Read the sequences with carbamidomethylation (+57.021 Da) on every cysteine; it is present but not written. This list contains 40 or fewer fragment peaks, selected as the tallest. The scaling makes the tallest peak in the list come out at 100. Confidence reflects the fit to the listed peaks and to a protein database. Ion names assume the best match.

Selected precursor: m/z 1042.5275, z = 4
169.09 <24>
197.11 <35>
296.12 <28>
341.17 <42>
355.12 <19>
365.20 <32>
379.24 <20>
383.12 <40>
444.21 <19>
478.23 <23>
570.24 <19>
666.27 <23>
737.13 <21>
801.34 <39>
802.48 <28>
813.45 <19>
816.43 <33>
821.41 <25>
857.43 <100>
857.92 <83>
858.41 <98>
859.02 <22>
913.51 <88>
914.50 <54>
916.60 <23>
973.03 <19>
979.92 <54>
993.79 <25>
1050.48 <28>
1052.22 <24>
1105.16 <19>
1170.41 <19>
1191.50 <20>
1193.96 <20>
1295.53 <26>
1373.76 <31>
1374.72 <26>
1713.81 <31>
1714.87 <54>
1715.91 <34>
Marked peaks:
816.43,y7
913.51,y8
1050.48,y9
1373.76,y12
1713.81,y16
857.43,y16²⁺
1105.16,y21²⁺
737.13,y21³⁺
379.24,b3
979.92,b17²⁺
341.17,y3-H2O
1295.53,b11-H2O or b24-H2O²⁺
914.50,y8 M+1
1374.72,y12 M+1
Peptide: QHLTPQECFTAVEECGAPVVSIPGGEPLLHPQISEIVK
Assignment confidence: 60%
Observed mass: 4166.081 Da

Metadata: Origin (species): Trichodesmium erythraeum IMS101. Enzyme used for proteolysis: trypsin. MS/MS acquired on Orbitrap Fusion. The fragment scans are low resolution (about ±0.5 m/z).